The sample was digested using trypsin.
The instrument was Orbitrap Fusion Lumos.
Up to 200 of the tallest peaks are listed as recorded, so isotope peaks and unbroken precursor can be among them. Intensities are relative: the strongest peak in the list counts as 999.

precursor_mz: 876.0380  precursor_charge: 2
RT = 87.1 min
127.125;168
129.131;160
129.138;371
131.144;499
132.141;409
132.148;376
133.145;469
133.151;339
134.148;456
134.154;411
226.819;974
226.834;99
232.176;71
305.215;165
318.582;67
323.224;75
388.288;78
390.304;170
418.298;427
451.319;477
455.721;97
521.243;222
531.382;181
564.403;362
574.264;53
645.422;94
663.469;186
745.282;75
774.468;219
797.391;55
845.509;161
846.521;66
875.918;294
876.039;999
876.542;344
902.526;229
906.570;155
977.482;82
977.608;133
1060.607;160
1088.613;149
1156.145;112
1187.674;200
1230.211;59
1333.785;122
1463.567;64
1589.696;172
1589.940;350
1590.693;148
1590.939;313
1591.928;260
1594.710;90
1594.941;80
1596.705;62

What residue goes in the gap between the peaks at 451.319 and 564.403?
The distance between the peaks is 113.084, which fits the residue mass of leucine or isoleucine (L/I), 113.084.

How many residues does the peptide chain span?
A total of 10 residues.

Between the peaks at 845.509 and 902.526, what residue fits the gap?
The spacing comes out at 57.017. That corresponds to glycine (G), residue mass 57.021.

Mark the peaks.
451.32 [y1] | 564.40 [y2] | 663.47 [y3] | 906.57 [y5] | 977.61 [y6] | 1333.79 [y9] | 418.30 [b1] | 531.38 [b2] | 645.42 [b3] | 774.47 [b4] | 845.51 [b5] | 902.53 [b6] | 1088.61 [b7] | 1187.67 [b8] | 390.30 [a1] | 1060.61 [a7] | 876.04 [parent^2+] | 305.22 [cleaved tag] | 127.13 [reporter] | 129.13 [reporter] | 129.14 [reporter] | 131.14 [reporter] | 132.14 [reporter] | 132.15 [reporter] | 133.15 [reporter] | 133.15 [reporter] | 134.15 [reporter] | 134.15 [reporter] | 876.54 [parent^2+ 13C]

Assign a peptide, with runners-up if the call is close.
[TMTpro]-LLNEAGWVLK[TMTpro]
Certainty: 99%
Runners-up: none